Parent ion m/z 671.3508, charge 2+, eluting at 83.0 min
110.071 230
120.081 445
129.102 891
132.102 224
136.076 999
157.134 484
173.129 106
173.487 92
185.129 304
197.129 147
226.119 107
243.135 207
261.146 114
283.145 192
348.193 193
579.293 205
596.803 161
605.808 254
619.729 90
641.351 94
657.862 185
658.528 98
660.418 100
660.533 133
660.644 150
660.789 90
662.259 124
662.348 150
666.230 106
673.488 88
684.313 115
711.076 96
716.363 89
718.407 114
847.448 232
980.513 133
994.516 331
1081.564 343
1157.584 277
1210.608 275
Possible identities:
  ALYFEDKLTEI [99%]
Monoisotopic mass: 1340.6864 Da; Precursor error: +0.5 ppm; Bond coverage: 7 of 10; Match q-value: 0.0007; Order not fixed by the main ion series: A1-L2, D6-L8
Annotation:
120.08  immonium F
132.10  y1
136.08  immonium Y
157.13  a2
185.13  b2
243.14  y2-H2O
261.15  y2
348.19  b3
579.29  y9++
596.80  b10-H2O++
605.81  b10++
662.35  precursor-H2O++
718.41  y6
847.45  y7
980.51  b8
994.52  y8
1081.56  b9
1157.58  y9
1210.61  b10

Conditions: The sample comes from Homo sapiens. Sample conditions: run type: fraction series; strain: SK-N-MC expressing HLA-A*02:01; material: cells; health: Ewing sarcoma; treatment: interferon gamma; dose: 100 IU/mL; time: 24 h; extract: HLA class I peptides (bb7.2 immunoprecipitation); fraction: 9. The workflow contained no protease digestion step. Instrument = Orbitrap Fusion; fragmentation = HCD.